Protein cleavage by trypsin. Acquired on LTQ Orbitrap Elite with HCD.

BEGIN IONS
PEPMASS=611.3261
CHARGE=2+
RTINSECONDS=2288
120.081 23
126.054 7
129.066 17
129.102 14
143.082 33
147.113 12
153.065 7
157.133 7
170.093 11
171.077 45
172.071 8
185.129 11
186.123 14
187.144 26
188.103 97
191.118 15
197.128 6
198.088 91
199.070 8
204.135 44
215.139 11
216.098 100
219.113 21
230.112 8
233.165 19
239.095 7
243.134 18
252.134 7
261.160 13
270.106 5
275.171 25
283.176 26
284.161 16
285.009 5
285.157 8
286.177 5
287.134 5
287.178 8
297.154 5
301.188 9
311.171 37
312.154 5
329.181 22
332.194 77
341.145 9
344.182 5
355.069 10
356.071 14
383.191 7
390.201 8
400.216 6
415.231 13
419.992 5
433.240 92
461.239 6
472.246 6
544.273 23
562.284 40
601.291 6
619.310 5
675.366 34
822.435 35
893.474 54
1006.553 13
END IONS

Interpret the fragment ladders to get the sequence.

Neutral mass 1220.638 Da (precursor m/z 611.3261, 2+).

Here is the y series, read from the C-terminus and starting from water plus a proton (19.018):
y1 147.113: +128.095 = K
y2 204.135: +57.022 = G
y3 275.171: +71.036 = A
y4 332.194: +57.023 = G
y5 433.240: +101.046 = T
y6 562.284: +129.044 = E
y7 675.366: +113.082 = L/I
y8 822.435: +147.069 = F
y9 893.474: +71.039 = A
y10 1006.553: +113.079 = L/I
Delta mass, final y ion to intact peptide (MH+): 215.09 = perhaps N + T, or Q + S (order unknown)

Beginning at a proton (1.007), read the b ions from the N-terminus:
b2 216.098: +215.091 = perhaps N + T, or Q + S (order unknown)
b3 329.181: +113.083 = L/I
b4 400.216: +71.035 = A

From these steps alone: [215.091]LAFLETGAGK. Mass does not tell L from I, so L stands for either.

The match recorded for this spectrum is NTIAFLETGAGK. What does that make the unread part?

NT weighs 215.091, for the gap of 215.091.
The peptide's calculated mass is 1220.640 Da.

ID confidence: 0.99
Interpreted peaks: 120.081: immonium F; 129.066: internal GA; 129.102: y(1)-H2O; 147.113: y(1); 157.133: internal IA-CO; 185.129: internal IA; 186.123: y(2)-H2O; 187.144: internal TI-CO; 188.103: a(2); 191.118: internal AF-CO; 197.128: internal TI-H2O; 198.088: b(2)-H2O; 199.070: b(2)-NH3; 204.135: y(2); 215.139: internal TI; 216.098: b(2); 219.113: internal AF; 230.112: internal TGA; 233.165: internal FL-CO; 243.134: internal LE; 261.160: internal FL; 275.171: y(3); 286.177: internal TIA; 287.134: internal TGAG; 301.188: a(3); 311.171: b(3)-H2O; 312.154: b(3)-NH3; 329.181: b(3); 332.194: y(4); 344.182: internal LET; 383.191: b(4)-NH3; 390.201: internal FLE; 400.216: b(4); 415.231: y(5)-H2O; 433.240: y(5); 461.239: internal AFLE; 544.273: y(6)-H2O; 562.284: y(6); 675.366: y(7); 822.435: y(8); 893.474: y(9); 1006.553: y(10)